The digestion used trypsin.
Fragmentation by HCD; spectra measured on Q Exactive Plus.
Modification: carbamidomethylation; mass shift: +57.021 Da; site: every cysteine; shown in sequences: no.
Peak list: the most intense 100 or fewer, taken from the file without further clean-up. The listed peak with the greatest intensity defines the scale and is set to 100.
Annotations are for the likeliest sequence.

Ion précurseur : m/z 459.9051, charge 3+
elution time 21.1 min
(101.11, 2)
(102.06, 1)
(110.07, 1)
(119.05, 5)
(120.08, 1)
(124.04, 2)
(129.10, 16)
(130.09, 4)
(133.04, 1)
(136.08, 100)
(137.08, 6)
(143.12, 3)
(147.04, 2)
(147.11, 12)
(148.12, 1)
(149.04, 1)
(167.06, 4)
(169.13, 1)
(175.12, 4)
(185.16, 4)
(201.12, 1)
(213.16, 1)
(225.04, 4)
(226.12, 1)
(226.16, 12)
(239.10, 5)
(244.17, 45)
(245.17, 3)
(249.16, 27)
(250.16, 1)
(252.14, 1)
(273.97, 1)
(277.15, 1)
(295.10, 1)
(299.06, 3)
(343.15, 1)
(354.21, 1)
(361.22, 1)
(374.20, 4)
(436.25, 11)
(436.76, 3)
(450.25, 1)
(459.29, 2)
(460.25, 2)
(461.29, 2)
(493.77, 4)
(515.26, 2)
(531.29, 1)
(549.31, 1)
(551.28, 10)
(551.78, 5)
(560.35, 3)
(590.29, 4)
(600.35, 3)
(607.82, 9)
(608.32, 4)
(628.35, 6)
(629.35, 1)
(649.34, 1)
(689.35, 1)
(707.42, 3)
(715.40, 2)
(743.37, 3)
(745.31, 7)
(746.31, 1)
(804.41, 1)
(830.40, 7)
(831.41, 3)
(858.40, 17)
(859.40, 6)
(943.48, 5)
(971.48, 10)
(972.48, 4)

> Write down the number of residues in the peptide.
The peptide has 12 residues.

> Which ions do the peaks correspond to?
101.11 = immonium K | 102.06 = immonium E | 129.10 = y1-H2O+ | 130.09 = y1-NH3+ | 136.08 = immonium Y | 137.08 = immonium Y isotope | 147.11 = y1+ | 148.12 = y1+ isotope | 226.16 = y2-H2O+ | 244.17 = y2+ | 245.17 = y2+ isotope | 249.16 = a2+ | 250.16 = a2+ isotope | 277.15 = b2+ | 436.25 = y8++ | 436.76 = y8++ isotope | 493.77 = y9++ | 551.28 = y10++ | 551.78 = y10++ isotope | 607.82 = y11++ | 608.32 = y11++ isotope | 689.35 = parent++

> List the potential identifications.
YLDDSRAEALPK
How sure: confident

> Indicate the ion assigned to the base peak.
That peak, m/z 136.08, is immonium Y: the immonium ion of tyrosine.

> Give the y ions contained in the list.
y1, y2, y8, y9, y10 and y11.

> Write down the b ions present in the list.
b2.

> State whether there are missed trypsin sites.
The missed-cleavage count is 1, with no cut after R6.